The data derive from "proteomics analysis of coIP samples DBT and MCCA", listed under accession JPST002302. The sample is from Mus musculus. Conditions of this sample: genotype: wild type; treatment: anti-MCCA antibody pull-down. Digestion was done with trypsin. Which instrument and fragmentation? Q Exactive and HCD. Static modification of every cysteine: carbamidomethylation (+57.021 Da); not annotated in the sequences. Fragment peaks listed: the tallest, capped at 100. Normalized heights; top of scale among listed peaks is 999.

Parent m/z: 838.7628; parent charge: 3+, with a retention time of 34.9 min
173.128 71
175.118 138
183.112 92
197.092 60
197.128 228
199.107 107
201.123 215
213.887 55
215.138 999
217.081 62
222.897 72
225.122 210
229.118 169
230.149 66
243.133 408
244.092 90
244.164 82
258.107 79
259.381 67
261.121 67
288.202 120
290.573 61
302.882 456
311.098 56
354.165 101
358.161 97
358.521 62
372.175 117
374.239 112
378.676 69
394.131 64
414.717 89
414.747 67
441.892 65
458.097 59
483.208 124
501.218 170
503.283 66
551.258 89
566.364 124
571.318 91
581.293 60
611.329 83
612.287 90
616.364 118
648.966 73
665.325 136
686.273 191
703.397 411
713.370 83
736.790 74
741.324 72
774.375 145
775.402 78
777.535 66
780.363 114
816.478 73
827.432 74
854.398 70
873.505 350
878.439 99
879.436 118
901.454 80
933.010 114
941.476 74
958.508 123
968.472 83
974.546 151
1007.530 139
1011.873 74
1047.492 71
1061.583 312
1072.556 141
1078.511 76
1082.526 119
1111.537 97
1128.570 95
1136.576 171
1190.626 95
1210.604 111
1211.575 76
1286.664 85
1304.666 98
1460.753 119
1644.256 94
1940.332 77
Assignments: LS-CO internal = 173.13; LS-H2O internal = 183.11; LS internal = 201.12; a2 = 215.14; ES internal = 217.08; b2-H2O = 225.12; VE internal = 229.12; b2 = 243.13; NE internal = 244.09; EQ internal = 258.11; b3-H2O = 354.17; VEE internal = 358.16; b3 = 372.18; y3 = 374.24; b4-H2O = 483.21; b4 = 501.22; y4 = 503.28; y5 = 616.36; y6 = 703.40; b6 = 713.37; y7 = 816.48; y8 = 873.51; y17^2 = 901.45; y9 = 974.55; y19^2 = 1007.53; y10 = 1061.58; b10 = 1111.54; y21^2 = 1136.58; y11 = 1190.63; b11 = 1210.60; y12-H2O = 1286.66; y12 = 1304.67; y14 = 1460.75
Peptide matches: {"[+42.0106]-TVEEVLGHFGVNESTGLSLEQVK": "65%", "another sequence or form": "35%"}
Precursor neutral mass: 2513.267 Da